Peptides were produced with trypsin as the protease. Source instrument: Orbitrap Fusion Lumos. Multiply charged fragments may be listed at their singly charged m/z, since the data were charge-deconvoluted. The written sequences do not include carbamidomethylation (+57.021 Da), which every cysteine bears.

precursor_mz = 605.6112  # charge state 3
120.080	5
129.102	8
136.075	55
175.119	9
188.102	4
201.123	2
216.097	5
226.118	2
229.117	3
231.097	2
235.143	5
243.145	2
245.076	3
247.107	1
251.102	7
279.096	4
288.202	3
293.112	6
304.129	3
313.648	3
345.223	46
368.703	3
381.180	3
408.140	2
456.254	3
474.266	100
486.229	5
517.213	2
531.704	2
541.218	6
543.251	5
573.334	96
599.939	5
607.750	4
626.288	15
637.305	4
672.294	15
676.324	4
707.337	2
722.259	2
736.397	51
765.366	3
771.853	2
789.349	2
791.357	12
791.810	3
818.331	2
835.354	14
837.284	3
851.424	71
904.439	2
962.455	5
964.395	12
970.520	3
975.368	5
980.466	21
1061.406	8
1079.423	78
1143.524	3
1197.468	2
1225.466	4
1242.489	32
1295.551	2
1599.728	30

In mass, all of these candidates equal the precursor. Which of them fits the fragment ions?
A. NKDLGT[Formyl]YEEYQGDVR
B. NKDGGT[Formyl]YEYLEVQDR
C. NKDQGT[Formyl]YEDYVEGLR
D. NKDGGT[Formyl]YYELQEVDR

C = NKDQGT[Formyl]YEDYVEGLR.

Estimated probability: 0.90
Fragment ions:
136.075 → Imm-Y
175.119 → y1
201.123 → internal-VE-CO
226.118 → b2-NH3
229.117 → internal-VE
243.145 → b2
245.076 → internal-ED
251.102 → internal-DY-CO
279.096 → internal-DY
288.202 → y2
293.112 → internal-T[Formyl]Y
345.223 → y3
368.703 → y6^2+
408.140 → internal-YED
456.254 → y4-H2O
474.266 → y4
486.229 → b4
531.704 → b9-NH3^2+
543.251 → b5
573.334 → y5
599.939 → parent-NH3^3+
672.294 → b6
736.397 → y6
818.331 → b7-NH3
835.354 → b7
851.424 → y7
962.455 → y8-H2O
964.395 → b8
980.466 → y8
1061.406 → b9-H2O
1079.423 → b9
1143.524 → y9
1225.466 → b10-NH3
1242.489 → b10